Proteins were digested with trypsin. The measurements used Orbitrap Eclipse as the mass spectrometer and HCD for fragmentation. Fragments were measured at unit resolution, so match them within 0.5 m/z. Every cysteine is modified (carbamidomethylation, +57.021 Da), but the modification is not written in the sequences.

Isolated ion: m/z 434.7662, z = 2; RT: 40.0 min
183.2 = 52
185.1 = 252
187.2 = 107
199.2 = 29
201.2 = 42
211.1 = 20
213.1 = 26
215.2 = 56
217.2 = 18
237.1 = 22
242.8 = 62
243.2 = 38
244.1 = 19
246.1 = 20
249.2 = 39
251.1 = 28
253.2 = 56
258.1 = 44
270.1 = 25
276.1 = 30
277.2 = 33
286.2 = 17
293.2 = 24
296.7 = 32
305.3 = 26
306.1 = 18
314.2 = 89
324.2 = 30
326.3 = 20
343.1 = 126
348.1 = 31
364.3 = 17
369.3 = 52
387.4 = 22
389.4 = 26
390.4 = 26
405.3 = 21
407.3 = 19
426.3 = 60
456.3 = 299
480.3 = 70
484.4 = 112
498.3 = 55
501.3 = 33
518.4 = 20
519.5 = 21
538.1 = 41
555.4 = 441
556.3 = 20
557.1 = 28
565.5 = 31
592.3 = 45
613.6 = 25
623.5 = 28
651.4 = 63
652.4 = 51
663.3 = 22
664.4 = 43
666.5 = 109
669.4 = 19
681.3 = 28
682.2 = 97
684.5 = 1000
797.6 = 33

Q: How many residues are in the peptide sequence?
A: 8 residues.

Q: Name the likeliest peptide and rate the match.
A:
* ALEVIRPA: 99%

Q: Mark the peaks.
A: b2 (185.1), y2 (187.2), a3 (286.2), b3 (314.2), y3 (343.1), y4 (456.3), y5 (555.4), y5 iso1 (556.3), b6-H2O (664.4), y6-H2O (666.5), y6 (684.5)